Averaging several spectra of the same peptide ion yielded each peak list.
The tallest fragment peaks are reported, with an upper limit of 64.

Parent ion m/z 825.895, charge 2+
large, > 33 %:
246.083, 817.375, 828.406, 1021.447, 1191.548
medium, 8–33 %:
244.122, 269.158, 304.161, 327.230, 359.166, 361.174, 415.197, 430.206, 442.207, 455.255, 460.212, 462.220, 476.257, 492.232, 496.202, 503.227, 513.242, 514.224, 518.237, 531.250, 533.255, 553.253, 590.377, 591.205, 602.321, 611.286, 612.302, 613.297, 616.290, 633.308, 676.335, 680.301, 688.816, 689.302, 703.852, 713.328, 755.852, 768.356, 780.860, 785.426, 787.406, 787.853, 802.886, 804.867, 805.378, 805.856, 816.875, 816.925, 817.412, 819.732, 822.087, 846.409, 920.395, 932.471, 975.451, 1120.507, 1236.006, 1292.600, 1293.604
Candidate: MNLTAVTDEAEVMAR (0.99)
Modifications: none
Molecular formula: C67H115N19O25S2
Calculated monoisotopic mass: 1649.7753 Da
Bonds covered: 9 of 14
Order taken from the database: M1-N2, A10-E11, V12-R15
Labelled peaks: b2+ 246.08 | b3+ 359.17 | b4-H2O+ 442.21 | b4+ 460.21 | y4+ 476.26 | b5-H2O+ 513.24 | b5-NH3+ 514.22 | b5+ 531.25 | b6-H2O+ 612.30 | b6-NH3+ 613.30 | y6+ 676.34 | y7+ 805.38 | p-H2O++ 816.88 | p-NH3++ 817.38 | b8+ 846.41 | y8+ 920.40 | b9+ 975.45 | y9+ 1021.45 | y10+ 1120.51 | y11+ 1191.55 | y12+ 1292.60 | y12+ M+1 1293.60

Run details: Sampled organism(s): Zea mays. The experiment used CID for fragmentation.